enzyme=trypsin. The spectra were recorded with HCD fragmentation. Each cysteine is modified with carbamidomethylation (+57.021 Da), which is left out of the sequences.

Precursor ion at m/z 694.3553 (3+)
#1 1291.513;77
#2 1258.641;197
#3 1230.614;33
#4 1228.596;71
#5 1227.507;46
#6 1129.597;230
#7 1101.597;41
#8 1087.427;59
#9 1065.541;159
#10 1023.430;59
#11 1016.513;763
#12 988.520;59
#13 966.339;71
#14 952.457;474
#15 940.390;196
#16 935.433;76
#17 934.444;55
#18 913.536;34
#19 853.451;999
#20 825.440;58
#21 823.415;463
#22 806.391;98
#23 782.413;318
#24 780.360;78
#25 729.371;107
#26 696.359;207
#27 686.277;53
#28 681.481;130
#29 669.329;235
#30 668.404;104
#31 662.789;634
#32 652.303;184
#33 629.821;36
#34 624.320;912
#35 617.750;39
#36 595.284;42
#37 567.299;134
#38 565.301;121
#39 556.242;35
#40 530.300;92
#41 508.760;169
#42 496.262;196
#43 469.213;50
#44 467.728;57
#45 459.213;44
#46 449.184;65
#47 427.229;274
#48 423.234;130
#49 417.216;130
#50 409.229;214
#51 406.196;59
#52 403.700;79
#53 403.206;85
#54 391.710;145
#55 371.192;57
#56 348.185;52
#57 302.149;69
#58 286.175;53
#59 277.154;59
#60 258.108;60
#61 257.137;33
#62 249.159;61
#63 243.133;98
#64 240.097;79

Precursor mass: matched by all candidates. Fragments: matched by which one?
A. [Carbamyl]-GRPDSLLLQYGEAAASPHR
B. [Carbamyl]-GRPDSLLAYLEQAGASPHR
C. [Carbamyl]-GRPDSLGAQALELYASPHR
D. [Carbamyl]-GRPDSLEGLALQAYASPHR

Choose B, [Carbamyl]-GRPDSLLAYLEQAGASPHR. Per candidate, the matched b and y ions number 9 for A, 24 for B, 7 for C and 7 for D.

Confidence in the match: confident, 99%
Matched peaks:
| m/z | ion |
|---|---|
| 240.097 | int(EQ-H2O) |
| 243.133 | int(LE) |
| 249.159 | int(YL-CO) |
| 257.137 | b2 |
| 258.108 | int(EQ) |
| 277.154 | int(YL) |
| 348.185 | y7++ |
| 371.192 | int(LEQ) |
| 391.710 | b7++ |
| 403.206 | y8-H2O++ |
| 403.700 | y8-NH3++ |
| 406.196 | int(YLE) |
| 409.229 | y3 |
| 427.229 | b8++ |
| 467.728 | y9-H2O++ |
| 469.213 | b4 |
| 496.262 | y4 |
| 508.760 | b9++ |
| 556.242 | b5 |
| 565.301 | b10++ |
| 567.299 | y5 |
| 624.320 | y6 |
| 629.821 | b11++ |
| 652.303 | b6-NH3 |
| 669.329 | b6 |
| 729.371 | b13++ |
| 782.413 | b7 |
| 806.391 | y8-NH3 |
| 823.415 | y8 |
| 853.451 | b8 |
| 934.444 | y9-H2O |
| 935.433 | y9-NH3 |
| 952.457 | y9 |
| 988.520 | a9 |
| 1016.513 | b9 |
| 1065.541 | y10 |
| 1101.597 | a10 |
| 1129.597 | b10 |
| 1228.596 | y11 |
| 1258.641 | b11 |